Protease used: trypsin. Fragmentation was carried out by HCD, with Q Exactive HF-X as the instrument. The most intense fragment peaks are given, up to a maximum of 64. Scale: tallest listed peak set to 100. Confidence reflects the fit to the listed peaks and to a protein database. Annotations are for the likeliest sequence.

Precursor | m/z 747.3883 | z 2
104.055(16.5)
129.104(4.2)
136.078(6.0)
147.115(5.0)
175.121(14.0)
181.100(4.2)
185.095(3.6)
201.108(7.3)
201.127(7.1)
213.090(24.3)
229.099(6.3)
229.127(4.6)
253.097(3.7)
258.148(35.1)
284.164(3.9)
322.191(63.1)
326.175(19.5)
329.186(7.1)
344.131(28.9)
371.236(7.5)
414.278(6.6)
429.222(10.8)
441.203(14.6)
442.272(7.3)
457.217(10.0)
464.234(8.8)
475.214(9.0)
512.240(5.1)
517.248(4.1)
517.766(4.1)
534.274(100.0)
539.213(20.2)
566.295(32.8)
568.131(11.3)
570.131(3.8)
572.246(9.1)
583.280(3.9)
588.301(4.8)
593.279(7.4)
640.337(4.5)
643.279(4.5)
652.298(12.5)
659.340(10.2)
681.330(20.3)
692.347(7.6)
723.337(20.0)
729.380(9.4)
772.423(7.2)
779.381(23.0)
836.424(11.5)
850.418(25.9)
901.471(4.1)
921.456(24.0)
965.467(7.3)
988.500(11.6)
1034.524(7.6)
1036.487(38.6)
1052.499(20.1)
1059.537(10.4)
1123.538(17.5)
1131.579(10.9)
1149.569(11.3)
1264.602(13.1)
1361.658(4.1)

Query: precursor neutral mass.
It is 1492.762 Da, since (m/z − 1.00728) × 2 gives that value.

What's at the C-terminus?
Arginine, written R.

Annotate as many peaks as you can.
  104.055 immonium M
  175.121 y1
  258.148 b3
  371.236 b4
  414.278 a5
  442.272 b5
  475.214 y4-CH4SO
  539.213 y4
  588.301 y5-CH4SO
  640.337 b7-H2O
  652.298 y5
  659.340 y6-CH4SO
  723.337 y6
  772.423 y7-CH4SO
  836.424 y7
  901.471 y8-CH4SO
  965.467 y8
  988.500 y9-CH4SO
  1052.499 y9
  1059.537 y10-CH4SO
  1123.538 y10

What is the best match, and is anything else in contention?
1) SGLLASEIALGC[Carbamidomethyl]M[Oxidation]R: 0.99
Likely co-fragmented peptide: MPDLNAASVESAMR (2+), giving b3 344.131, b4 457.217, y4 464.234, y5 593.279, y6 692.347, y7 779.381, y8 850.418, y9 921.456